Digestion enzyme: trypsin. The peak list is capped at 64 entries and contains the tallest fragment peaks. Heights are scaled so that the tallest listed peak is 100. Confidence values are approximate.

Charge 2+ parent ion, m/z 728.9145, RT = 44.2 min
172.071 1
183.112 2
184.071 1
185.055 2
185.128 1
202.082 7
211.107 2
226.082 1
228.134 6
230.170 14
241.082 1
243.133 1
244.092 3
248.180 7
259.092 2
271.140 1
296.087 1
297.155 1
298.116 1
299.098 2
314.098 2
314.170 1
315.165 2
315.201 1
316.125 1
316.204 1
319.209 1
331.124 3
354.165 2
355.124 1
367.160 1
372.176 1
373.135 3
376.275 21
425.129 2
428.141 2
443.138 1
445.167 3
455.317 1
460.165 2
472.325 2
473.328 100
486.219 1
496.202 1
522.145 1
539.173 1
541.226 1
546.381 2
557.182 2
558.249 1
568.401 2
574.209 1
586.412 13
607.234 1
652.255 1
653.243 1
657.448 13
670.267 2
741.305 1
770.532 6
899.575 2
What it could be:
1) INSNEELALPK(tmt): 99%
Monoisotopic mass: 1455.8136 Da; Precursor neutral mass: 1455.814 Da
Ion assignments:
y_2+ 473.328
y_1+ 376.275
intact tag 230.170
y_3+ 586.412
y_4+ 657.448
int(NS) 202.082
y_5+ 770.532
b_2+ 228.134
int(NE) 244.092
int(SNE) 331.124
int(NEE) 373.135
int(NSNE) 445.167
y_6+ 899.575
int(EE) 259.092
b_6-NH3+ 670.267
y_3-H2O+ 568.401
int(EEL-H2O) 354.165
b_3+ 315.165
b_2-NH3+ 211.107
int(SNEE) 460.165
int(EEL) 372.176
int(EL) 243.133
int(ELA) 314.170
int(NSN) 316.125
int(LA) 185.128
b_5+ 558.249
int(NEE-H2O) 355.124
int(NE-H2O) 226.082
int(EE-H2O) 241.082
b_5-NH3+ 541.226
int(NSN-H2O) 298.116
b_3-H2O+ 297.155
y_2-H2O+ 455.317
int(NEEL) 486.219
int(NS-H2O) 184.071